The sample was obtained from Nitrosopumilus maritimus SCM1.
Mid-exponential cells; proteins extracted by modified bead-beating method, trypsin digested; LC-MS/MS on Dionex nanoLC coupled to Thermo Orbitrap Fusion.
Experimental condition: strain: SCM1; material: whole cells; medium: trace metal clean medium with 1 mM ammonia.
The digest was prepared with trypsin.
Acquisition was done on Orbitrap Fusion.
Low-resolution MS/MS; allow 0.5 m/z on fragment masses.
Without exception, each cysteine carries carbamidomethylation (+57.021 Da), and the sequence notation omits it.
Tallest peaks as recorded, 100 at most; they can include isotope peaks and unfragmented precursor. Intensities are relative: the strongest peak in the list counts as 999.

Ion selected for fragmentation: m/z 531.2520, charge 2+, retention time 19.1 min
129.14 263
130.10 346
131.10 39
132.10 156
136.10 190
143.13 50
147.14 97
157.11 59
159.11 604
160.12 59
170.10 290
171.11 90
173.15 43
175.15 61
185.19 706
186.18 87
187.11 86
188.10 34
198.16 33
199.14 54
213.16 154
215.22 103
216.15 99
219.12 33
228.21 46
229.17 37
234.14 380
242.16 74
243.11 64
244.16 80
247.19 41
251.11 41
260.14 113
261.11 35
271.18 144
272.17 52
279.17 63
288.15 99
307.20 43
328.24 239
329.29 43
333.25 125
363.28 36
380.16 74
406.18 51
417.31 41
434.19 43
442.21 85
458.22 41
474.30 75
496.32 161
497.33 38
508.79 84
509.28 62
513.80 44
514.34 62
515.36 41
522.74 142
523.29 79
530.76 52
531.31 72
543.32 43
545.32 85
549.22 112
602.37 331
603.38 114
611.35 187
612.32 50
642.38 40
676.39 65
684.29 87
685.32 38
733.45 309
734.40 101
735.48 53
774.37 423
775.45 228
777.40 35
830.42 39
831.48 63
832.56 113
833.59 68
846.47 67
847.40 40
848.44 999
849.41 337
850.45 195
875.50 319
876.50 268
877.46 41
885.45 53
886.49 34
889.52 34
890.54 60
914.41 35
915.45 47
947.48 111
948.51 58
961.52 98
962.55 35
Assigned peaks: 774.37 is y6 | 234.14 is y2 | 130.10 is y1-NH3 | 875.50 is y7 | 129.14 is y1-H2O | 775.45 is y6 iso1 | 136.10 is imm. Y | 611.35 is y5 | 496.32 is y4 | 333.25 is y3 | 260.14 is a2 | 288.15 is b2 | 147.14 is y1 | 612.32 is y5 iso1 | 915.45 is b7 | 497.33 is y4 iso1
Top hit: WTYDYVSK
Match confidence: 99%
Alternatives: none
Mods: none
Chemical formula: C51H68N10O15
Theoretical neutral mass: 1060.4866 Da
Precursor mass error: +2.7 ppm
Intensity explained: 25%
Bonds covered: 7 of 7
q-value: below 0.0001
From protein: DNA-directed RNA polymerase subunit Rpo4 (rpo4, A9A2P0)
Residues: 33-40
Observed mass: 1060.489 Da